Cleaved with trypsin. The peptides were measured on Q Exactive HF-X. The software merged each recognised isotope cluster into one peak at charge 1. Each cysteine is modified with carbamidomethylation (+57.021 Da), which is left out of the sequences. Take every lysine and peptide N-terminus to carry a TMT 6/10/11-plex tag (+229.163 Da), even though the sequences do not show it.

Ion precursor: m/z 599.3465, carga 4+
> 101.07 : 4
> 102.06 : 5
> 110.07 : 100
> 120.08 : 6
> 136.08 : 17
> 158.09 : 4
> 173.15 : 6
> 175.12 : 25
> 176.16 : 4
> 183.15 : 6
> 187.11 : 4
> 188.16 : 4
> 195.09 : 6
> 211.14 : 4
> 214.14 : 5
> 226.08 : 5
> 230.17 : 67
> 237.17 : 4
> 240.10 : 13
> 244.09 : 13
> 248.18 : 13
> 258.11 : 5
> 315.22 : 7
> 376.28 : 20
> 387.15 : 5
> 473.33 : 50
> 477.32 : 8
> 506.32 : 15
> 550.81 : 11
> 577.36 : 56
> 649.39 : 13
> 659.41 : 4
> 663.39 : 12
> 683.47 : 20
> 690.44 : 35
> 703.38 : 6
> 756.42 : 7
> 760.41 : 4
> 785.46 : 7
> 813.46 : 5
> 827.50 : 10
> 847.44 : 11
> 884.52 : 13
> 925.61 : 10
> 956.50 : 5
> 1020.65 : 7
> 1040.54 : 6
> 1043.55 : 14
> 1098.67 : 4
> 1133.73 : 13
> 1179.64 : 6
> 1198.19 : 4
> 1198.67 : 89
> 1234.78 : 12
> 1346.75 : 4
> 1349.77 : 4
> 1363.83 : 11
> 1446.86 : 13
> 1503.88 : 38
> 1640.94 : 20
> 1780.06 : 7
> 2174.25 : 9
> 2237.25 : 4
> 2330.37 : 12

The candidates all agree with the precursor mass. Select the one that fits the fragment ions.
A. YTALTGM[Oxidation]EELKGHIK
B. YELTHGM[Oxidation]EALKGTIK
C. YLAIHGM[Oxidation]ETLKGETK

Result: C, YLAIHGM[Oxidation]ETLKGETK. The number of matched b and y ions is 1 for A, 1 for B and 12 for C.

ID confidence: 99%
Explained peaks: 376.28 (y1); 477.32 (y2); 663.39 (y4); 1020.65 (y5); 1133.73 (y6); 1234.78 (y7); 1363.83 (y8); 506.32 (b2); 577.36 (b3); 690.44 (b4); 827.50 (b5); 884.52 (b6); 1446.86 (y9-CH4SO); 1503.88 (y10-CH4SO); 1640.94 (y11-CH4SO); 102.06 (immonium E); 110.07 (immonium H); 136.08 (immonium Y); 230.17 (intact tag)